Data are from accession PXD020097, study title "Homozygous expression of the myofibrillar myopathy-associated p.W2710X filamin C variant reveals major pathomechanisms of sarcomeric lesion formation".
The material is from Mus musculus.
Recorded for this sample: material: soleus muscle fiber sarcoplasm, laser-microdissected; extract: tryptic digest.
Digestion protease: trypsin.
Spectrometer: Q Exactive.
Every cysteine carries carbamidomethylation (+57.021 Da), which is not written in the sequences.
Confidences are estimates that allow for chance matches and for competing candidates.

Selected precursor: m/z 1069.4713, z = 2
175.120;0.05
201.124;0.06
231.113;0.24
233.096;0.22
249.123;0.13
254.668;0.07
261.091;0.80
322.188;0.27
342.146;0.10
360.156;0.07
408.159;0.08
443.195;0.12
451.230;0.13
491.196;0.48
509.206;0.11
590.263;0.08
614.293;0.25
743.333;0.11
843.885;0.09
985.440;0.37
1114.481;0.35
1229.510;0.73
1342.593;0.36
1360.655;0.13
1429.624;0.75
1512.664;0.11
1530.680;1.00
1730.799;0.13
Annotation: {"y1": 175.120, "y2": 322.188, "y3": 451.230, "y4": 614.293, "y5": 743.333, "y7": 985.440, "y8": 1114.481, "y9": 1229.510, "y10": 1342.593, "y11": 1429.624, "y12": 1530.680, "y14": 1730.799, "b2": 261.091, "b3": 408.159, "b4": 509.206, "y12-H2O": 1512.664, "b4-H2O": 491.196, "b5-H2O": 590.263, "a2": 233.096, "internal TV": 201.124, "internal FT-H2O": 231.113, "internal FT": 249.123}
Peptide matches:
#1 MEFTVTSLDENQEYEFR: very strong
Matched intensity: 92%; Backbone bonds with an ion: 14 of 16; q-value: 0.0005; Taxon: Mus musculus; Observed mass: 2136.928 Da; Order not fixed by the main ion series: M1-E2, N11-Q12